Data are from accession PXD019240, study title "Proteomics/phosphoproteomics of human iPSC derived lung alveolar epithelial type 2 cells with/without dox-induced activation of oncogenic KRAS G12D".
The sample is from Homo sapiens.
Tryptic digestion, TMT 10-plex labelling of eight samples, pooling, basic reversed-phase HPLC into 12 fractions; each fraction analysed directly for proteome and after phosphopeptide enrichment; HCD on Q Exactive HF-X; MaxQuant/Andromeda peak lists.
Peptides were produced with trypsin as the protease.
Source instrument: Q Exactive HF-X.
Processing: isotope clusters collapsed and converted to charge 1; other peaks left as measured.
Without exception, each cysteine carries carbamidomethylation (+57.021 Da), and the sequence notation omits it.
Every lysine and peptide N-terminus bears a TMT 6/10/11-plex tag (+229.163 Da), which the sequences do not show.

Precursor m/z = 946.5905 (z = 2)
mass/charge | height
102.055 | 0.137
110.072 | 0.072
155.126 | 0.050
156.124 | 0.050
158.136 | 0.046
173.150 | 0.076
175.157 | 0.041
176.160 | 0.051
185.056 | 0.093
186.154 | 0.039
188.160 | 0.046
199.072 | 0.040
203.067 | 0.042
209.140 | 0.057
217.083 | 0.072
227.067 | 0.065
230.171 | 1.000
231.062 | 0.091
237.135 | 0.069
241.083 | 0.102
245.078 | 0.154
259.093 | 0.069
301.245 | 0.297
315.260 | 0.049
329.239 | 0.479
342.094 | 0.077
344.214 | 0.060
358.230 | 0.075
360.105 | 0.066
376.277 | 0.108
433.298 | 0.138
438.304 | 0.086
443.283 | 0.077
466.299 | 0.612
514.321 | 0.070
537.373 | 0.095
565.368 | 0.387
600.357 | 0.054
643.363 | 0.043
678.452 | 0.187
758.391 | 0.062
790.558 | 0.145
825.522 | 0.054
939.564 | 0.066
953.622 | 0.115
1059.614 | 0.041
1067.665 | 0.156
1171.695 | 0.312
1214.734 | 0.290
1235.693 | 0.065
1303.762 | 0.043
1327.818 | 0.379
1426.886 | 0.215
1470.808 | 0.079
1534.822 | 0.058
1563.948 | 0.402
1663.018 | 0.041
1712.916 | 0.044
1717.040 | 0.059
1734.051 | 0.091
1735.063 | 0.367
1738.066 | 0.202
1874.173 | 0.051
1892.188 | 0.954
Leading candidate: VHVIFNYKGK [confident]
Molecular formula: C82[13C]12H149N18[15N]3O19
Calculated monoisotopic mass: 1891.1652 Da
Precursor error: +0.6 ppm
Share of listed intensity explained: 66%
Bond coverage: 9 of 9
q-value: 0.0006
From protein: Calreticulin (CALR, P27797)
Species: Homo sapiens
Precursor neutral mass: 1891.166 Da
Peaks accounted for:
imm. H 110.07
int HV-CO 209.14
intact tag 230.17
int HV 237.14
a_1 301.25
b_1 329.24
y_1 376.28
y_2 433.30
a_2 438.30
b_2 466.30
a_3 537.37
b_3 565.37
b_4 678.45
y_3 790.56
b_5 825.52
b_6 939.56
y_4 953.62
y_5 1067.67
y_6 1214.73
y_7 1327.82
y_8 1426.89
y_9 1563.95
p 1892.19